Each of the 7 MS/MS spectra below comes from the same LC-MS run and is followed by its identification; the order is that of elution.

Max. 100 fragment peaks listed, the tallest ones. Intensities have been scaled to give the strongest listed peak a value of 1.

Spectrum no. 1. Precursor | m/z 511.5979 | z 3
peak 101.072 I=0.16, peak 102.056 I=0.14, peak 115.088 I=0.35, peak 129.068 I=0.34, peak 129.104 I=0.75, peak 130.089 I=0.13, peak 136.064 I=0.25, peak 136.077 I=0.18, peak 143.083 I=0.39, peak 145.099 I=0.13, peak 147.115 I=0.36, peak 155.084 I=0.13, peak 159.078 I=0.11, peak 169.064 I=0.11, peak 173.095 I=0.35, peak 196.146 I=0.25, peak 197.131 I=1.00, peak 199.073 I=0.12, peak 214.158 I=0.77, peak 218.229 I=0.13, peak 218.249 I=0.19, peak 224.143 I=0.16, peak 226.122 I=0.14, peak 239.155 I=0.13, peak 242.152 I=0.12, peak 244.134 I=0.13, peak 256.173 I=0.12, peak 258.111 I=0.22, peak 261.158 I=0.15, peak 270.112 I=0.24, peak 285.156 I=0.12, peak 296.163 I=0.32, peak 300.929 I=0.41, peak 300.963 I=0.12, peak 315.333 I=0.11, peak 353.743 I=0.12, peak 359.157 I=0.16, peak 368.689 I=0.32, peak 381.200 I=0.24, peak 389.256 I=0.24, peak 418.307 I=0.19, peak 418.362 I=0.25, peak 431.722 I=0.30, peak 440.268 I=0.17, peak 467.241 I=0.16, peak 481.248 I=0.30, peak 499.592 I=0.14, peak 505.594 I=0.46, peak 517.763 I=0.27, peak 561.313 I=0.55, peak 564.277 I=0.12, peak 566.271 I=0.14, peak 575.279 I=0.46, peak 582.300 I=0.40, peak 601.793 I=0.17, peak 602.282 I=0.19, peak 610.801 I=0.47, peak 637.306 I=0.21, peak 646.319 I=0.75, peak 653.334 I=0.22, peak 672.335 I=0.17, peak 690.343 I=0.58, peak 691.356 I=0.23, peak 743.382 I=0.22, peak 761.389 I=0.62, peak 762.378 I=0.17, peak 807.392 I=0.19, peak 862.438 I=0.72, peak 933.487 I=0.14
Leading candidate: QIAADTATAEGDKNK
Probability: 0.99
Peaks accounted for: a1 = 101.07, imm. E = 102.06, AA-CO internal = 115.09, y1-H2O = 129.10, y1-NH3 = 130.09, AA internal = 143.08, TA-CO internal = 145.10, y1 = 147.12, TA-H2O internal = 155.08, TA internal = 173.10, a2 = 214.16, b2-H2O = 224.14, b2 = 242.15, y2-NH3 = 244.13, AAD internal = 258.11, y2 = 261.16, b3-NH3 = 296.16, y7²⁺ = 381.20, y3 = 389.26, y8²⁺ = 431.72, y9²⁺ = 467.24, b5-H2O = 481.25, parent-H2O³⁺ = 505.59, y10²⁺ = 517.76, y5 = 561.31, y11-H2O²⁺ = 566.27, y11²⁺ = 575.28, b6-H2O = 582.30, y12-H2O²⁺ = 601.79, y12-NH3²⁺ = 602.28, y12²⁺ = 610.80, y13-H2O²⁺ = 637.31, y13²⁺ = 646.32, b7-H2O = 653.33, y6-H2O = 672.34, y6 = 690.34, y7-H2O = 743.38, y7 = 761.39, y8 = 862.44

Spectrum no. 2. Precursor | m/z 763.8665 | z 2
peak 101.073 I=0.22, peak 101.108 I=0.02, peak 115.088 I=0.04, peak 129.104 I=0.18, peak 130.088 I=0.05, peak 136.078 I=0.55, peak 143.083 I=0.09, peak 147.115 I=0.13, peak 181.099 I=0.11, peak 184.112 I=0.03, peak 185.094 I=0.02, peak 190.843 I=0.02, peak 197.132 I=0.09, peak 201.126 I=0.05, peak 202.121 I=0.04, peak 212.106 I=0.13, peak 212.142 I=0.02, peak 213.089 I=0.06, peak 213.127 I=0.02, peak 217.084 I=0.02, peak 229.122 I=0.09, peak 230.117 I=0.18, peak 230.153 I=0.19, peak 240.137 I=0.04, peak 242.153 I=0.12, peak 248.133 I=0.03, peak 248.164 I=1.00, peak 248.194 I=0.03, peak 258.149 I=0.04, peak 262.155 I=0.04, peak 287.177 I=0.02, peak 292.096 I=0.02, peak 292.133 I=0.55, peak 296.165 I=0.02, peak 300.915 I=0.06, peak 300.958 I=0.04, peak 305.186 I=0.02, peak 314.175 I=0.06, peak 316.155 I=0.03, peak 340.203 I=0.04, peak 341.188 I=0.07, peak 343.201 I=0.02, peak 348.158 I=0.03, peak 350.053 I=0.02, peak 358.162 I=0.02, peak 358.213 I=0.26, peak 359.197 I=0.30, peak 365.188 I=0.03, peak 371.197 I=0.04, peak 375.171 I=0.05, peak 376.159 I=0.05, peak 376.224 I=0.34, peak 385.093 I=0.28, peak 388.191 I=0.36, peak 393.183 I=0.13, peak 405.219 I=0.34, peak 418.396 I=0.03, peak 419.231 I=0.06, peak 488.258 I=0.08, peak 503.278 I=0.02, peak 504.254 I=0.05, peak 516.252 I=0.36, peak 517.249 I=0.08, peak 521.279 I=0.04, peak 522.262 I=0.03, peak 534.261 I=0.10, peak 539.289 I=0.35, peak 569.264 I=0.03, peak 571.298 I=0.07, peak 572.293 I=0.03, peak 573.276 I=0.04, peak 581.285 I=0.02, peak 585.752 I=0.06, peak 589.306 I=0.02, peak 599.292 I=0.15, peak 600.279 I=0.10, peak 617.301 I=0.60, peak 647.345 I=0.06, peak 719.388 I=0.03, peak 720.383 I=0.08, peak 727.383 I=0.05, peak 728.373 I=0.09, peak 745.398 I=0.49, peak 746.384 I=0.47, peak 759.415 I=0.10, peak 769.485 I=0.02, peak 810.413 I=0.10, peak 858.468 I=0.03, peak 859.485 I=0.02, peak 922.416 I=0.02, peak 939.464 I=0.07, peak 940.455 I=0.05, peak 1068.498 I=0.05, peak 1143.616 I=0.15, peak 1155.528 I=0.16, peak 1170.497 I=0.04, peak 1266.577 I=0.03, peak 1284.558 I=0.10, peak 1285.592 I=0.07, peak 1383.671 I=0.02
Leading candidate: AAVESEEYLDNGTK isolated at M+1
Probability: 0.99
Peaks accounted for: imm. K = 101.11, a2 = 115.09, y1-H2O = 129.10, y1-NH3 = 130.09, imm. Y = 136.08, b2 = 143.08, y1 = 147.12, y2-H2O = 230.15, b3 = 242.15, y2 = 248.16, y3-H2O = 287.18, y3 = 305.19, VES internal = 316.16, a4 = 343.20, b4 = 371.20, y4 = 419.23, y5-H2O = 516.25, y5 = 534.26, b6-H2O = 569.26, y6 = 647.35, y7 = 810.41, y9 = 1068.50, y10 = 1155.53

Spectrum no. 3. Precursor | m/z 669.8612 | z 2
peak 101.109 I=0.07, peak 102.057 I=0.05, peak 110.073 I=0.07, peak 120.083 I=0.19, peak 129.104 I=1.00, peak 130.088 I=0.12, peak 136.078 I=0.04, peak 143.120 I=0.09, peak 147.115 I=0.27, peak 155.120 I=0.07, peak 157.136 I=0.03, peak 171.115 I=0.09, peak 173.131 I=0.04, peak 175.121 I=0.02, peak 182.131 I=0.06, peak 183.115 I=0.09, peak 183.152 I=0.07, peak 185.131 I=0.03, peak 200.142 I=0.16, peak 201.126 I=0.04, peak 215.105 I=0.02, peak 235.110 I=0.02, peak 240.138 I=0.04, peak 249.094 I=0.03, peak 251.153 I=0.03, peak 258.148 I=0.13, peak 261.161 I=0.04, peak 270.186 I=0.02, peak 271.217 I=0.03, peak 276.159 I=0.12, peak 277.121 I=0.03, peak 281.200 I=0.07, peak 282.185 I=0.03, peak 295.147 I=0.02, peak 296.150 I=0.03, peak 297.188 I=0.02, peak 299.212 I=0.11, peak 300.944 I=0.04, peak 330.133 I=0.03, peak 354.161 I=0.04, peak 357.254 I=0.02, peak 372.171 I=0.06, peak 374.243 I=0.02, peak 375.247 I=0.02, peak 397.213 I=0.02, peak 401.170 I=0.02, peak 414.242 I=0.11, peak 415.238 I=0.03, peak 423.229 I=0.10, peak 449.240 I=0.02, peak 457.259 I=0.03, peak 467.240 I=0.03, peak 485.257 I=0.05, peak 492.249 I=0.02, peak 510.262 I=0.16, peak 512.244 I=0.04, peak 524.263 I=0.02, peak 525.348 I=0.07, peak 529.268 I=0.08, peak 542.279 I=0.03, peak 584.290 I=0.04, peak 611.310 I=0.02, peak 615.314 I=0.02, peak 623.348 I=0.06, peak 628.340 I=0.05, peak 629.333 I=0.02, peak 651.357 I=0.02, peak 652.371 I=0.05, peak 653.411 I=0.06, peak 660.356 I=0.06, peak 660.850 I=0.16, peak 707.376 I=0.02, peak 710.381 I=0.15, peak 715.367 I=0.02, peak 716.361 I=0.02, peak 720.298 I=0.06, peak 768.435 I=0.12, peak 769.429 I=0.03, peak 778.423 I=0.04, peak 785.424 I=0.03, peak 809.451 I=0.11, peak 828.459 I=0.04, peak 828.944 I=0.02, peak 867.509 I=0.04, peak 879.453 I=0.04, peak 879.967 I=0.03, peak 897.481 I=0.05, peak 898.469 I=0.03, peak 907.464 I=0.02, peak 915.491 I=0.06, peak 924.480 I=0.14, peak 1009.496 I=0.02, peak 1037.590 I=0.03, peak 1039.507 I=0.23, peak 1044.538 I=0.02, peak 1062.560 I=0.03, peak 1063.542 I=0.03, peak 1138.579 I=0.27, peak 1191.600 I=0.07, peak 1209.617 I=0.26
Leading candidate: KAVDDVSLSFEK isolated at M+1
Probability: 0.99
Peaks accounted for: a1 = 101.11, imm. E = 102.06, imm. F = 120.08, y1-H2O = 129.10, y1-NH3 = 130.09, AV-CO internal = 143.12, y1 = 147.12, AV internal = 171.12, SL-CO internal = 173.13, b2-H2O = 182.13, b2-NH3 = 183.12, b2 = 200.14, SL internal = 201.13, VD internal = 215.11, SF internal = 235.11, y2-H2O = 258.15, a3 = 271.22, y2 = 276.16, FE internal = 277.12, b3-H2O = 281.20, b3-NH3 = 282.19, b3 = 299.21, VDD internal = 330.13, b4-NH3 = 397.21, AVDD internal = 401.17, b4 = 414.24, y3 = 423.23, b9-H2O²⁺ = 449.24, y4-H2O = 492.25, y4 = 510.26, b5-NH3 = 512.24, b5 = 529.27, b6-NH3 = 611.31, y5 = 623.35, b6 = 628.34, parent-H2O²⁺ = 660.36, parent-NH3²⁺ = 660.85, y6 = 710.38, b7 = 715.37, y7 = 809.45, b8 = 828.46, b9-H2O = 897.48, b9-NH3 = 898.47, b9 = 915.49, y8 = 924.48, y9 = 1039.51, b10 = 1062.56, y10 = 1138.58, b11 = 1191.60, y11 = 1209.62

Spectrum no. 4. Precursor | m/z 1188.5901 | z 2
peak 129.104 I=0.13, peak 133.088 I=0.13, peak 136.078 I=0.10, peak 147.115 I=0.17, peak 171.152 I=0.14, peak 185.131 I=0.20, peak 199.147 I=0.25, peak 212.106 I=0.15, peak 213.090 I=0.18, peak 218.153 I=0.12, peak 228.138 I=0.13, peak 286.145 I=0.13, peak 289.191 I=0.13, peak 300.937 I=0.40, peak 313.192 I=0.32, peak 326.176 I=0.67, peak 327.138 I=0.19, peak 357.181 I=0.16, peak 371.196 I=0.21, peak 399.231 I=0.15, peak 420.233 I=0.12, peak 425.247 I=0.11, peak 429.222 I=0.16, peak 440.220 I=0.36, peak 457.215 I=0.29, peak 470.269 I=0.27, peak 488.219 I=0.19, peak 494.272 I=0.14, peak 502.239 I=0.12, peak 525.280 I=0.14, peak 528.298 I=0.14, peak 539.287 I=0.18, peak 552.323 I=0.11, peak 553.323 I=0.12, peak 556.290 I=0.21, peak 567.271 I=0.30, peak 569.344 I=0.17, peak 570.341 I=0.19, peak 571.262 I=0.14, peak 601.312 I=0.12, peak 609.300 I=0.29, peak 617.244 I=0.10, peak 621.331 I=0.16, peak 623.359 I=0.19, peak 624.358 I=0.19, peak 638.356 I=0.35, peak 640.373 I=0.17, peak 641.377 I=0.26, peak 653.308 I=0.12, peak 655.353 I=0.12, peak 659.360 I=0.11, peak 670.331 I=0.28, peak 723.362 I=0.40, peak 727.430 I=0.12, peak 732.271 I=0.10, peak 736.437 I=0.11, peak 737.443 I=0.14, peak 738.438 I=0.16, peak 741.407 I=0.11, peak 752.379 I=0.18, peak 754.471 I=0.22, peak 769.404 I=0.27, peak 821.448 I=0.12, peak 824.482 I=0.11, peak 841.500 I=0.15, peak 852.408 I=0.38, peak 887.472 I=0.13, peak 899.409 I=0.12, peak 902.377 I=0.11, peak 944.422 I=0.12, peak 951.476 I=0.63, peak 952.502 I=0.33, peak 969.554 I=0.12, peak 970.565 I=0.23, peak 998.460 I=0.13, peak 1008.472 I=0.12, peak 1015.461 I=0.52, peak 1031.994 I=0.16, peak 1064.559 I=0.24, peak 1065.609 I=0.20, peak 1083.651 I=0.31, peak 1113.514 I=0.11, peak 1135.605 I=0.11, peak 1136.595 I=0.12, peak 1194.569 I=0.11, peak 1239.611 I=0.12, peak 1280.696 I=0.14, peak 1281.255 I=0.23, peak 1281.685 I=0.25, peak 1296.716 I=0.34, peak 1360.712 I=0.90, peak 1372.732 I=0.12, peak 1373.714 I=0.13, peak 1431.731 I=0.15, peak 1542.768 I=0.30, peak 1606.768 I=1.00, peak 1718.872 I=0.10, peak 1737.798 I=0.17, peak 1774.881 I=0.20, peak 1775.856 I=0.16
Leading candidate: IAVDAMGGDNAPQAIVEGVM[+15.9949]MAAK isolated at M+1
Probability: 0.95
Peaks accounted for: y1-H2O = 129.10, y1 = 147.12, b2 = 185.13, y2 = 218.15, AVD internal = 286.15, y3 = 289.19, QAI internal = 313.19, AVDA internal = 357.18, b4 = 399.23, y4 = 420.23, b5 = 470.27, y5 = 567.27, b6 = 601.31, PQAIVE internal = 638.36, y7-CH4SO = 659.36, y7 = 723.36, y8 = 852.41, y9-CH4SO = 887.47, b10 = 944.42, y9 = 951.48, b11 = 1015.46, y10 = 1064.56, y11 = 1135.61, y13-CH4SO = 1296.72, y13 = 1360.71, y18 = 1774.88

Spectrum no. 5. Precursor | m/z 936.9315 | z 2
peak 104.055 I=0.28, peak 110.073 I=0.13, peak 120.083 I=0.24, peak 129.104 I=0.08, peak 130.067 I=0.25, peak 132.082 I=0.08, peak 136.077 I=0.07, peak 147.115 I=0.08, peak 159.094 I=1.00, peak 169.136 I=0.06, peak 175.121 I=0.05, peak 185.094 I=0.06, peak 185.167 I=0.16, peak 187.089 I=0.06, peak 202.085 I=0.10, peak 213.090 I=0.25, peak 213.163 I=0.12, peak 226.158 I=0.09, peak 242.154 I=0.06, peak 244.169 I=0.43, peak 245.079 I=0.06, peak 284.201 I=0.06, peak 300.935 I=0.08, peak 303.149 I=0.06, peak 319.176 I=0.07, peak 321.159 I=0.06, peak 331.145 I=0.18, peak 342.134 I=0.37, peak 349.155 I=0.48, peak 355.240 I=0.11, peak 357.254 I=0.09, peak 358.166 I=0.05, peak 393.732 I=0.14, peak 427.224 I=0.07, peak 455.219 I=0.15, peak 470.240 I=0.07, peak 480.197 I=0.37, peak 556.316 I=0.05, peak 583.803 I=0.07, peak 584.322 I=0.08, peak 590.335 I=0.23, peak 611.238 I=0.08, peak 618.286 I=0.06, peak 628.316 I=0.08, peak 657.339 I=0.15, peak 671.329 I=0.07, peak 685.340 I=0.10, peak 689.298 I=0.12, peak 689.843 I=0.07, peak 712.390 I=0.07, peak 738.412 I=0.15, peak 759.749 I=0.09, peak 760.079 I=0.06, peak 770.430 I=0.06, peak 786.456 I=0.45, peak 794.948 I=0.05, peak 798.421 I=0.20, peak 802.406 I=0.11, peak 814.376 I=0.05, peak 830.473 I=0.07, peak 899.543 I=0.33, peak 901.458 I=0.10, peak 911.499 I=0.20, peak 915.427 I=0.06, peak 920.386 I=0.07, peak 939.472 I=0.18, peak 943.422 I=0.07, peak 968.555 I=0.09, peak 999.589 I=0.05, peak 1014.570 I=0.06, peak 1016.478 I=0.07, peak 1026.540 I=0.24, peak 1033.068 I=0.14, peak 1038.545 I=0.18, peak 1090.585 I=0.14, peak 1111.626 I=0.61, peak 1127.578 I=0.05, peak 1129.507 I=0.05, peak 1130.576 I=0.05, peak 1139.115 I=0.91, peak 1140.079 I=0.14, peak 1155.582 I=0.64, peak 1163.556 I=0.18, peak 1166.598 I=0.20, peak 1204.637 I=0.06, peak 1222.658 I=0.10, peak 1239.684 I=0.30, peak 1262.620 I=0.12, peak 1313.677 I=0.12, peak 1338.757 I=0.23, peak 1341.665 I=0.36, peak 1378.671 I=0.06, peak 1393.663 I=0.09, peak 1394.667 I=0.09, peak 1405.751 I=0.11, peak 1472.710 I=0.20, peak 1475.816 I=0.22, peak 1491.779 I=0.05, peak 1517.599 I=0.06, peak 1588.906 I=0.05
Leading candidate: [+43.0058]-GTFMMVFDHYEDLPK
Probability: 0.90
Peaks accounted for: imm. M = 104.06, imm. H = 110.07, imm. F = 120.08, y1-H2O = 129.10, imm. Y = 136.08, y1 = 147.12, b2 = 202.09, y2-H2O = 226.16, y2 = 244.17, a3 = 321.16, b3-H2O = 331.15, b3 = 349.16, y3 = 357.25, EDL internal = 358.17, EDLP internal = 455.22, b4 = 480.20, b5 = 611.24, y7 = 901.46, y8 = 1016.48, y9 = 1163.56, y10 = 1262.62, y11 = 1393.66, y11 iso1 = 1394.67

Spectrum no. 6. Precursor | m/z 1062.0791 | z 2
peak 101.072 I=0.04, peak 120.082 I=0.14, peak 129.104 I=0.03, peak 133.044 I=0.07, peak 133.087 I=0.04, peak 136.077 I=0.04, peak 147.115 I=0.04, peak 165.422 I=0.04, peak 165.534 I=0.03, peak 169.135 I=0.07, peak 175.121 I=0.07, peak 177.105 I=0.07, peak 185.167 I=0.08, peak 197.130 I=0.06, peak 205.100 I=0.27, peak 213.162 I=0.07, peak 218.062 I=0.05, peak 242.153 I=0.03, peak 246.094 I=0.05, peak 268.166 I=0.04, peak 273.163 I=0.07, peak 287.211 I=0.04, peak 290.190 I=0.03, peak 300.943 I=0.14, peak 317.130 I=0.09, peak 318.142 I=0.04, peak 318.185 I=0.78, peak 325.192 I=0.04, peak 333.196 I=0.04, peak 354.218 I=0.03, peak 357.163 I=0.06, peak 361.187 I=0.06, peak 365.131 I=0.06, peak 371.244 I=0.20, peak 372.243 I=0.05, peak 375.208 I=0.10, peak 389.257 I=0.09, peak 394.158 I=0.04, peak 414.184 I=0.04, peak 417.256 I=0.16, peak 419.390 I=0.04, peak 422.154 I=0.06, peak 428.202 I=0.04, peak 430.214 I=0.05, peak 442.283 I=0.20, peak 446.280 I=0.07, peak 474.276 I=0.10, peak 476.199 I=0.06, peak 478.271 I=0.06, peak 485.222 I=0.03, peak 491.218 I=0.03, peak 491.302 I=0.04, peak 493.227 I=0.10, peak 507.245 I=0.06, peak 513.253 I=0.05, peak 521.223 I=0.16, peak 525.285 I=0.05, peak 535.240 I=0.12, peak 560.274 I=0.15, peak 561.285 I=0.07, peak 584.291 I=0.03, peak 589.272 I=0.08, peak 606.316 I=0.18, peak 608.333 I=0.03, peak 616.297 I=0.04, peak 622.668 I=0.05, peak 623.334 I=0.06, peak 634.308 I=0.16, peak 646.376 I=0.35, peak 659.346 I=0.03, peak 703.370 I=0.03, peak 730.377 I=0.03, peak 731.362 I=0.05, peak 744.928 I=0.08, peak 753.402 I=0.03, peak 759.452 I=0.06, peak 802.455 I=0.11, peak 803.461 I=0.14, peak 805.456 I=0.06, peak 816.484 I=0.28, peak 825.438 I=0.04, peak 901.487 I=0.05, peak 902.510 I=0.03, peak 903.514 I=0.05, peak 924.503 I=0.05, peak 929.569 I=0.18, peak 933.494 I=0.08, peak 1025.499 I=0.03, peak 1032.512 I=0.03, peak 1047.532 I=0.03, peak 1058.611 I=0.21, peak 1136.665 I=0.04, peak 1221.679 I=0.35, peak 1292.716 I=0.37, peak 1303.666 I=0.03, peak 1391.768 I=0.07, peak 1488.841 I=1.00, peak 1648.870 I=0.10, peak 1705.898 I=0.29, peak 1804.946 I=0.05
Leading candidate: GFIVGC[+57.0215]PVAYELGIGFAPVR isolated at M+1
Probability: 0.99
Peaks accounted for: imm. F = 120.08, imm. C(cam) = 133.04, imm. Y = 136.08, PV-CO internal = 169.14, y1 = 175.12, a2 = 177.11, IV-CO internal = 185.17, PV internal = 197.13, b2 = 205.10, IV internal = 213.16, GC[+57.0215] internal = 218.06, a3 = 290.19, VGC[+57.0215] internal = 317.13, b3 = 318.19, y3-NH3 = 354.22, C[+57.0215]PV internal = 357.16, y3 = 371.24, GIGF internal = 375.21, a4 = 389.26, VGC[+57.0215]P internal = 414.18, b4 = 417.26, C[+57.0215]PVA internal = 428.20, IVGC[+57.0215] internal = 430.21, y4 = 442.28, a5 = 446.28, b5 = 474.28, a6 = 606.32, b6-H2O = 616.30, b6 = 634.31, y6 = 646.38, a7 = 703.37, b7 = 731.36, y14²⁺ = 744.93, y8 = 816.48, y9 = 929.57, y10 = 1058.61, y11 = 1221.68, y12 = 1292.72, y14 = 1488.84, y15 = 1648.87, y16 = 1705.90, y17 = 1804.95

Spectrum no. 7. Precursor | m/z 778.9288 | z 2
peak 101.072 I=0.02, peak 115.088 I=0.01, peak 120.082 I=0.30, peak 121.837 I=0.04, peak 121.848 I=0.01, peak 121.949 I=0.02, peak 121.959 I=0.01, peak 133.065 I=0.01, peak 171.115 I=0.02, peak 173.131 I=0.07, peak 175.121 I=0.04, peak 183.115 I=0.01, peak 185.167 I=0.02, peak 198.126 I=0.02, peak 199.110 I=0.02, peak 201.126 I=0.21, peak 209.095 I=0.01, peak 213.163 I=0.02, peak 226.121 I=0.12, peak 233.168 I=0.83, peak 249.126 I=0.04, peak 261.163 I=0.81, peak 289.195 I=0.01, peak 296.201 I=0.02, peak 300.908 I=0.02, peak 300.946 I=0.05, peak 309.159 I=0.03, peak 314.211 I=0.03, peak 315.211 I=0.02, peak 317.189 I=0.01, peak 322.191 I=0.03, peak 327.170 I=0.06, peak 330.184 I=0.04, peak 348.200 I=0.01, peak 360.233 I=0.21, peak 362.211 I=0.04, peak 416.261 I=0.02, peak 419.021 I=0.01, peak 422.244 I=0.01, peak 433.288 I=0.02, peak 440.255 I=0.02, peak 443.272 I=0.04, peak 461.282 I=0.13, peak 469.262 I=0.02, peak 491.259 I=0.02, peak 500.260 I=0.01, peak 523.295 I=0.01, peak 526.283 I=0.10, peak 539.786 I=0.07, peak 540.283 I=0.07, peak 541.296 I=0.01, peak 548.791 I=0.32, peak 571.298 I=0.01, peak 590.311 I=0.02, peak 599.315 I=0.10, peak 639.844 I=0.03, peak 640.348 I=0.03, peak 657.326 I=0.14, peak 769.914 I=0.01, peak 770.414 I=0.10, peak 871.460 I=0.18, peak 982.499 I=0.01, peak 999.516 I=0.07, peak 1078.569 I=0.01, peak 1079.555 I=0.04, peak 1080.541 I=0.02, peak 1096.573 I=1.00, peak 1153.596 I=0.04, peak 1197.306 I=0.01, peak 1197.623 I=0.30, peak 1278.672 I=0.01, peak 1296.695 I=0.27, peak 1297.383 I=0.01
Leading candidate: FIVTPQTIMGFFR
Probability: 0.99
Peaks accounted for: imm. Q = 101.07, imm. F = 120.08, TP-CO internal = 171.12, VT-CO internal = 173.13, y1 = 175.12, VT-H2O internal = 183.12, IV-CO internal = 185.17, PQ-CO internal = 198.13, TP internal = 199.11, VT internal = 201.13, IV internal = 213.16, PQ internal = 226.12, a2 = 233.17, b2 = 261.16, IVT-H2O internal = 296.20, TPQ-H2O internal = 309.16, IVT internal = 314.21, y2 = 322.19, TPQ internal = 327.17, b3 = 360.23, a4 = 433.29, PQTI internal = 440.26, b4-H2O = 443.27, b4 = 461.28, y3 = 469.26, y8-H2O²⁺ = 491.26, y8²⁺ = 500.26, y4 = 526.28, y9-H2O²⁺ = 539.79, y9-H2O²⁺ iso1 = 540.28, y9²⁺ = 548.79, PQTIM internal = 571.30, y10-H2O²⁺ = 590.31, y10²⁺ = 599.32, y11-H2O²⁺ = 639.84, y11-H2O²⁺ iso1 = 640.35, y5 = 657.33, y6 = 770.41, y7 = 871.46, y8-NH3 = 982.50, y8 = 999.52, y9-H2O = 1078.57, y9-NH3 = 1079.56, y9 = 1096.57, y10 = 1197.62, y11-H2O = 1278.67, y11 = 1296.70

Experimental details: Sample details: material: bacterial cells; medium: meat simulation medium; time: exponential growth phase. Protein cleavage by trypsin. Spectra were recorded on Q Exactive HF-X using HCD fragmentation.